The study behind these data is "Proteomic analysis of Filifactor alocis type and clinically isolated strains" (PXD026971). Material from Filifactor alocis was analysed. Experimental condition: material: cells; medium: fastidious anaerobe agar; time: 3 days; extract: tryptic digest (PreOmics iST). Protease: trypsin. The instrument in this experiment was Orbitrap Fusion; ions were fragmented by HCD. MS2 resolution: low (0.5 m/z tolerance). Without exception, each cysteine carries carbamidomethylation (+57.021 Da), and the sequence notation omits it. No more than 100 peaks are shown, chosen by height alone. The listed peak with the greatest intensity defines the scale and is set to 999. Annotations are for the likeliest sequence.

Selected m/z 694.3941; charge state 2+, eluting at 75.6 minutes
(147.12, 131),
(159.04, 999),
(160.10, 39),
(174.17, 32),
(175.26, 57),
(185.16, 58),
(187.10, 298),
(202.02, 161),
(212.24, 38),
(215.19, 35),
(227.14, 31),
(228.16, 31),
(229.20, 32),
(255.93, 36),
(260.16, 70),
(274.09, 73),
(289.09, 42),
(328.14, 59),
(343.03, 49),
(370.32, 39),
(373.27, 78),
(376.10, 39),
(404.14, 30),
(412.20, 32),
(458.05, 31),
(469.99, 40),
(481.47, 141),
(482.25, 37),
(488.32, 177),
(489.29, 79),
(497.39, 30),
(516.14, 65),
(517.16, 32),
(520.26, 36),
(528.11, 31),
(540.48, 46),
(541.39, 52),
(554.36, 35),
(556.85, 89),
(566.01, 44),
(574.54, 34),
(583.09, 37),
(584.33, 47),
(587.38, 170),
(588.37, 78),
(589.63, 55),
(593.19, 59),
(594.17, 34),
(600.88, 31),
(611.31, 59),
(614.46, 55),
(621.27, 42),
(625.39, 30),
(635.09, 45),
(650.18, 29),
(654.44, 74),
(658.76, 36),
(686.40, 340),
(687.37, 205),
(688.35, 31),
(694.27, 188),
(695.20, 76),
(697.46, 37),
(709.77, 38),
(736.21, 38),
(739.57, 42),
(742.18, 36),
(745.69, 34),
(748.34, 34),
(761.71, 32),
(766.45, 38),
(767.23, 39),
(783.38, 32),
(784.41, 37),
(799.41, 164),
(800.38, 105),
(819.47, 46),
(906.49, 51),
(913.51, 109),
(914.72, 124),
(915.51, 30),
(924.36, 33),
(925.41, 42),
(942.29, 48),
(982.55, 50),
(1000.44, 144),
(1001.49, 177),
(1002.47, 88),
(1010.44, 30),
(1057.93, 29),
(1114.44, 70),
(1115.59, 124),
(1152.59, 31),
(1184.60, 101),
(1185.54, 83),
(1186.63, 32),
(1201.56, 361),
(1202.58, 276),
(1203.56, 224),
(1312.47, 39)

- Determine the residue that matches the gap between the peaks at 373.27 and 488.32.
  Observed difference: 115.05. Matching residue: aspartate (D). Residue mass: 115.03.

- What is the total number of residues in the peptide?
  Residues: 13.

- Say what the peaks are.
  y1 at 147.12, y2 at 260.16, y3 at 373.27, y4 at 488.32, y5 at 587.38, y6 at 686.40, y7 at 799.41, y8 at 913.51, y9 at 1000.44, y11 at 1201.56, b2 at 187.10, b3 at 274.09, y9-H2O at 982.55, y11-NH3 at 1184.60, b8-H2O at 783.38, b8-NH3 at 784.41, a2 at 159.04, y4 isotope at 489.29, y5 isotope at 588.37, y7 isotope at 800.38, y11-NH3 isotope at 1185.54, y11 isotope at 1202.58

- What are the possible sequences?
  - SVSNSNIVVDLIK, 0.99

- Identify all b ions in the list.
  b2 and b3.

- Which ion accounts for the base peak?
  The signal at m/z 159.04 is annotated a2: the first 2 residues (SV), charge 1+, minus CO.

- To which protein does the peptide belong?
  Ppx/GppA phosphatase family protein (HMPREF0389_00593, D6GSN5), residues 86 to 98.